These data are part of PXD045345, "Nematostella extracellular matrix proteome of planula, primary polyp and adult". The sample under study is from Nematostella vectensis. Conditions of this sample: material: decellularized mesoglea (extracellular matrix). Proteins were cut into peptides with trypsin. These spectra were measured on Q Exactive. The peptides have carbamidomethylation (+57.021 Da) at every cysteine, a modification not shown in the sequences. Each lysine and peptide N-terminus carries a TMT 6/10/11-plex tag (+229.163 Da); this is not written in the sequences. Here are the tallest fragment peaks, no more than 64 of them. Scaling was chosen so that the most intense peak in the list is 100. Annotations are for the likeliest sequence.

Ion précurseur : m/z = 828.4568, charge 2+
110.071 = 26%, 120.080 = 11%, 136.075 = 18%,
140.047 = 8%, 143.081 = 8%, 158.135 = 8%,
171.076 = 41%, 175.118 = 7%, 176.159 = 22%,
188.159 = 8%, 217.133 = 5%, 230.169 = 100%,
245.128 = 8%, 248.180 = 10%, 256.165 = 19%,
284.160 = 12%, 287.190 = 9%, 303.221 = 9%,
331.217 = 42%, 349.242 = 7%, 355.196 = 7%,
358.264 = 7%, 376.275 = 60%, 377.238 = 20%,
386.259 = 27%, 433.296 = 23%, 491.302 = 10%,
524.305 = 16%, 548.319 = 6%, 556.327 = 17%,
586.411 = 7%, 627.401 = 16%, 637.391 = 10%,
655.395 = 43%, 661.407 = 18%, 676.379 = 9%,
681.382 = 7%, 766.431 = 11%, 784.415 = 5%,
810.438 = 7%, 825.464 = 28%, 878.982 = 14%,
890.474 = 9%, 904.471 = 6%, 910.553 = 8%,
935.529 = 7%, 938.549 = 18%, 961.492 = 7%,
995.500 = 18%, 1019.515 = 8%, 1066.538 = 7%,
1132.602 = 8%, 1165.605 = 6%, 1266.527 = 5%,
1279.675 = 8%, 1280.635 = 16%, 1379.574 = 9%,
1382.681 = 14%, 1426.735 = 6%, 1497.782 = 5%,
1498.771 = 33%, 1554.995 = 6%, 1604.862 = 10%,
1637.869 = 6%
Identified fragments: 120.080 (immonium F); 230.169 (tag ion); 349.242 (a(1)); 358.264 (y(1)-H2O); 376.275 (y(1)); 377.238 (b(1)); 491.302 (y(2)); 524.305 (b(2)); 637.391 (b(3)); 661.407 (y(4)); 766.431 (b(4)); 890.474 (y(6)); 995.500 (b(6)); 1019.515 (y(7)); 1066.538 (b(7)); 1132.602 (y(8)); 1165.605 (b(8)); 1279.675 (y(9)); 1280.635 (b(9))
Peptide: FFLENDAVDK [99%]
Theoretical neutral mass: 1654.8972 Da; Mass error: +1.1 ppm; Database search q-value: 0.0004; Protein's organism: Nematostella vectensis; Stretches of unproven order: N5-D6